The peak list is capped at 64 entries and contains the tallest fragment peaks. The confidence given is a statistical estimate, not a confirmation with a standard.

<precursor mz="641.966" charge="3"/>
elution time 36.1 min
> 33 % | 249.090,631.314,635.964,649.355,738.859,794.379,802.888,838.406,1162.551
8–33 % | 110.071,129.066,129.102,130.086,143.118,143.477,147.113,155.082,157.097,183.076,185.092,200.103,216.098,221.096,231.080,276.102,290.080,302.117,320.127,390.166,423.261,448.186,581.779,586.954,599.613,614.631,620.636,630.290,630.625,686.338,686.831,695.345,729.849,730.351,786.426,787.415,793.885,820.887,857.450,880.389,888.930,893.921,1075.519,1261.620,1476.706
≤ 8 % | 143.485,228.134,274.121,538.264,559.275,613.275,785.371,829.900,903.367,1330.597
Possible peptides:
1. M[Oxidation]TAQSQVSW[Dioxidation]AHPEYIK (0.90)
PTMs: oxidation on M1 and dioxidation on W9
Chemical formula: C84H126N22O28S
Share of listed intensity explained: 81%
From protein: Zinc finger protein sdc-3 (sdc-3, P34706)
Protein positions: 1964-1979
Protein's organism: Caenorhabditis elegans
Stretches of unproven order: A10-H11, P12-E13, Y14-I15
Interpreted peaks: y1 +K (147.113), y3 +YI (423.261), y5 +PE (649.355), y7 +AH (857.450), y8 +W[Dioxidation] (1075.519), y8^2+ (538.264), y9 +S (1162.551), y9^2+ (581.779), y10 +V (1261.620), y10^2+ (631.314), y11^2+ +Q (695.345), y12 +S (1476.706), y12^2+ (738.859), y13^2+ +Q (802.888), y14^2+ +A (838.406), y14^3+ (559.275), y15^2+ +T (888.930), b2 +M[Oxidation]T (249.090), b3 +A (320.127), b4 +Q (448.186), y1-H2O (129.102), y1-NH3 (130.086), y11-H2O^2+ (686.338), y11-NH3^2+ (686.831), y12-H2O^2+ (729.849), y12-NH3^2+ (730.351), y13-H2O^2+ (793.885), y13-NH3^2+ (794.379), y14-NH3^2+ (829.900), b2-CH4SO (185.092), b2-H2O (231.080), b3-H2O (302.117), b15-H2O^2+ (880.389), a2 (221.096), prec-CH4SO^3+ (620.636), prec-H2O^3+ (635.964), internal-AQ (200.103), internal-QS (216.098), internal-QV (228.134), internal-PEY (390.166), immonium H (110.071)

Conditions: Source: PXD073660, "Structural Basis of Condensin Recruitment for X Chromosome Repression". This one is from Caenorhabditis elegans. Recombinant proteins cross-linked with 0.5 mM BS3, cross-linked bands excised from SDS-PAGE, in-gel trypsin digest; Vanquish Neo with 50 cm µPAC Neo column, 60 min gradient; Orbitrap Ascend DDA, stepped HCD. Recorded for this sample: treatment: BS3 cross-linking; dose: 0.5 mM BS3; extract: in-gel trypsin digest of cross-linked bands. Proteolytic enzyme: trypsin. Spectra from Orbitrap Ascend.